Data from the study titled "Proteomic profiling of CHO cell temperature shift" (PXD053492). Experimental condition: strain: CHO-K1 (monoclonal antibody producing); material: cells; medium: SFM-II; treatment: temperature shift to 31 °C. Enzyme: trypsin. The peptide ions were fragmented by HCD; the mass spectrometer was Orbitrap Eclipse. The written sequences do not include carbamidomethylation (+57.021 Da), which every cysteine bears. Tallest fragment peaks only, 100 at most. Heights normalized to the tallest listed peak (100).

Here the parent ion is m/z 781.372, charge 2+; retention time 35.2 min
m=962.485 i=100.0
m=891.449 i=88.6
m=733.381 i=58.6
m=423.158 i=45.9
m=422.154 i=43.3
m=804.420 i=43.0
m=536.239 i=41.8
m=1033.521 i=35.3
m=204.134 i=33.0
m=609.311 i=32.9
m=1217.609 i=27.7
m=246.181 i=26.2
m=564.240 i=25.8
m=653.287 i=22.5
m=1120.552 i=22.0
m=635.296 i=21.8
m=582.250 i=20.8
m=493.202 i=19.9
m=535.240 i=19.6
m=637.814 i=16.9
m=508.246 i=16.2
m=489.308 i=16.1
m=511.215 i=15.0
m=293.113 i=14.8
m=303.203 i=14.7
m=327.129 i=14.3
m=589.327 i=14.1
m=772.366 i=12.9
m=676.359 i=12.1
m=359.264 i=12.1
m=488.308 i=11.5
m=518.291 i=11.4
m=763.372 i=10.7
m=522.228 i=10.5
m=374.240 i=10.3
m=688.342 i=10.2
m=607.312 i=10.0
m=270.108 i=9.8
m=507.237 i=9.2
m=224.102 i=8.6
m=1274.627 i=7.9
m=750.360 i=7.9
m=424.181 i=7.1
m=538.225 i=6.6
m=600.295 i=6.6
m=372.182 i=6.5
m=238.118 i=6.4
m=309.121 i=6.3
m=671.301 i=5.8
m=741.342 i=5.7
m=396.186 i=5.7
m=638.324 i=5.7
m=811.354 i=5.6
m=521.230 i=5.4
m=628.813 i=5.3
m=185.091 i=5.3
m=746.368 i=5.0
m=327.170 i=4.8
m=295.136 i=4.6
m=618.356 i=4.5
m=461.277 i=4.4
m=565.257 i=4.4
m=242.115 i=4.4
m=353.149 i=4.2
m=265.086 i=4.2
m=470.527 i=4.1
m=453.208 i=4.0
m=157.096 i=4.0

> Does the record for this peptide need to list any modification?
No reportable modification.

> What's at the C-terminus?
Lysine (K).

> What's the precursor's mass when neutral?
Computed: 1560.729 Da. Method: (m/z − 1.00728) × 2.

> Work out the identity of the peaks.
157.10 [int VG], 185.09 [int PS], 204.13 [y2], 224.10 [int GPS-H2O], 242.12 [int GPS], 270.11 [b3-H2O], 303.20 [y3], 327.13 [b4-H2O], 374.24 [y4], 424.18 [b5-H2O], 461.28 [y5], 511.22 [b6-H2O], 518.29 [y6], 582.25 [b7-H2O], 589.33 [y7], 600.30 [y15-H2O(2+)], 609.31 [y15(2+)], 628.81 [y16-H2O(2+)], 637.81 [y16(2+)], 653.29 [b8-H2O], 671.30 [b8], 676.36 [y8], 688.34 [y17(2+)], 733.38 [y9], 772.37 [parent-H2O(2+)], 804.42 [y10], 811.35 [b10-H2O], 891.45 [y11], 962.49 [y12], 1033.52 [y13], 1120.55 [y14], 1217.61 [y15], 1274.63 [y16]

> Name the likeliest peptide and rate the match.
EGTGPSAASAGSAGSAVGK
How sure: 0.99

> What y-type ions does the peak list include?
y2, y3, y4, y5, y6, y7, y8, y9, y10, y11, y12, y13, y14, y15, y16 and y17.

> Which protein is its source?
Eukaryotic translation initiation factor 3 subunit H (Eif3h, A0A9J7GKU3), residues 6 to 24.